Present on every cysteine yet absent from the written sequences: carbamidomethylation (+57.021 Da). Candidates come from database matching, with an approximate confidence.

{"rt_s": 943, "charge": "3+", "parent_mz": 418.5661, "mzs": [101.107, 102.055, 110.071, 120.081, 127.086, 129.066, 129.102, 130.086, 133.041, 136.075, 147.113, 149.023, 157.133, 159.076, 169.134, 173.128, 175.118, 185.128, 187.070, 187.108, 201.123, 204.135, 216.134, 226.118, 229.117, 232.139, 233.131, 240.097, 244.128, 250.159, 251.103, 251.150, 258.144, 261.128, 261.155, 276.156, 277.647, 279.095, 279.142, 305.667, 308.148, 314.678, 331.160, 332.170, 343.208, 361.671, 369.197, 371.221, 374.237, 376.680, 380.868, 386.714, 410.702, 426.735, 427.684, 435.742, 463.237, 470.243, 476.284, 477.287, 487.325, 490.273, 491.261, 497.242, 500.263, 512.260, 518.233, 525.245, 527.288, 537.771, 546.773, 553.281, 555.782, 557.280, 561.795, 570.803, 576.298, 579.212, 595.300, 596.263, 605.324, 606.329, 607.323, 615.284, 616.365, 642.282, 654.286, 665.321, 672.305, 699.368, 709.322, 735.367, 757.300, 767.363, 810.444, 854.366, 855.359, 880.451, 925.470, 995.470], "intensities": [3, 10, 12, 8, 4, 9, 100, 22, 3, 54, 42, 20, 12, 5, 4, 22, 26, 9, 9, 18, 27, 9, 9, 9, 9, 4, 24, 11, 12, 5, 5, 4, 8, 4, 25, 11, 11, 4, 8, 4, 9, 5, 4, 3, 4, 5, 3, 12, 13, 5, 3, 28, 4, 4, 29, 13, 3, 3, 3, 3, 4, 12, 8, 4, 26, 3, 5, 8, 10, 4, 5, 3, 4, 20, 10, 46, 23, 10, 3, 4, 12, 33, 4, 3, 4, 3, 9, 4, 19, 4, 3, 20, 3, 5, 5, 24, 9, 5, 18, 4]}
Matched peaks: 147.11 y1+, 261.16 y2+, 374.24 y3+, 487.33 y4+, 616.37 y5+, 810.44 y7+, 925.47 y8+, 463.24 y8++, 527.29 y9++, 570.80 y10++, 380.87 y10+++, 201.12 b2+, 767.36 b7+, 880.45 b8+, 129.10 y1-H2O+, 130.09 y1-NH3+, 244.13 y2-NH3+, 561.80 y10-H2O++, 173.13 a2+, 331.16 internal-SKD, 101.11 imm K, 102.06 imm E, 110.07 imm H
Peptide call: ISKDGHEILNK (99%)
PTMs: none
Chemical formula: C54H92N16O18
Calculated mass: 1252.6776 Da
Precursor error: -0.9 ppm
Cleavages seen: 9 of 10
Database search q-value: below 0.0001
From protein: Trifunctional enzyme subunit alpha, mitochondrial (A0A7M7GF85)
Order not fixed by the main ion series: G5-H6

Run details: The specimen is from Nasonia vitripennis. Peptides were generated by digestion with trypsin. The data come from Q Exactive HF.